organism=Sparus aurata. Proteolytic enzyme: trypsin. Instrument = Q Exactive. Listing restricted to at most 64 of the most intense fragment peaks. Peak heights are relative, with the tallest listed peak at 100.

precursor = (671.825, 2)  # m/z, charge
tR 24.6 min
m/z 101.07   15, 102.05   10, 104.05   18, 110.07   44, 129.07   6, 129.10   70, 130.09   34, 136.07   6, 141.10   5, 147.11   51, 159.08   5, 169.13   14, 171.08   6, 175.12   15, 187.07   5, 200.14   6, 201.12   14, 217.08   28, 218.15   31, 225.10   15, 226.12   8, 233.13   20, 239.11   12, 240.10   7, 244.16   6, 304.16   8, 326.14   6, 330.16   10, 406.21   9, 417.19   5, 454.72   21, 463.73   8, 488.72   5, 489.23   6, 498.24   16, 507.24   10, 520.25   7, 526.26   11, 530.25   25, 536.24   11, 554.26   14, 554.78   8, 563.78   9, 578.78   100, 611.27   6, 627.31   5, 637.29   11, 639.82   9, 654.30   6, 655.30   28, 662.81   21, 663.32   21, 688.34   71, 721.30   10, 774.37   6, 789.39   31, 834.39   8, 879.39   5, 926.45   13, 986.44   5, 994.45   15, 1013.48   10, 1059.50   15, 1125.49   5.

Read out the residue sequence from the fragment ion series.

Precursor record: m/z 671.825 | charge 2+ | neutral mass 1341.635 Da.

y series, read from the C-terminus, starting from water plus a proton (19.018):
y1 147.11: +128.09 = K
y2 218.15: +71.04 = A
y4 406.21: +188.06 = a gap, perhaps G + M, or S + T
y5 520.25: +114.04 = N
y7 688.34: +168.09 = a gap, perhaps A + P
y8 789.39: +101.05 = T
y9 926.45: +137.06 = H
y10 1013.48: +87.03 = S
Last y ion to whole peptide (MH+): 329.16 = a gap, left open

b ladder as read from the N-terminus, with a proton (1.007) as the base:
b2 217.08: +216.07 = a gap, perhaps D + T, or E + S
b3 330.16: +113.08 = L/I
b4 417.19: +87.03 = S
b5 554.26: +137.07 = H
b6 655.30: +101.04 = T
b ion 994.45: +339.15 = a gap, left open
b ion 1125.49: +131.04 = M
(MH+ - H2O) less the final b ion: 199.14 = a gap, perhaps A + K

Between the cleavages of b 994.45 and y 406.21, by the precursor mass: 57.01 = G

From these steps alone: (216.07 Da)LSHT(168.09 Da)NGMAK. I and L are not distinguished.

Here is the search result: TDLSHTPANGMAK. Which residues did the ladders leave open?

Gap 216.07 -> TD (216.075)
Gap 168.09 -> PA (168.090)
Whole peptide: calculated 1341.635 Da, measured 1341.635.

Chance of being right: 99%
Peak labels:
- 104.05: imm M
- 110.07: imm H
- 129.10: y1-H2O
- 130.09: y1-NH3
- 147.11: y1
- 200.14: y2-H2O
- 201.12: y2-NH3
- 217.08: b2
- 218.15: y2
- 225.10: int. SH
- 239.11: int. HT
- 326.14: int. SHT
- 330.16: b3
- 406.21: y4
- 417.19: b4
- 454.72: y9-H2O++
- 463.73: y9++
- 488.72: b10-H2O++
- 489.23: b10-H2O++ iso1
- 498.24: y10-H2O++
- 507.24: y10++
- 520.25: y5
- 526.26: a5
- 536.24: b5-H2O
- 554.26: b5
- 554.78: y11-H2O++
- 563.78: y11++
- 627.31: a6
- 637.29: b6-H2O
- 655.30: b6
- 662.81: precursor-H2O++
- 663.32: precursor-H2O++ iso1
- 688.34: y7
- 789.39: y8
- 926.45: y9
- 994.45: b10
- 1013.48: y10
- 1125.49: b11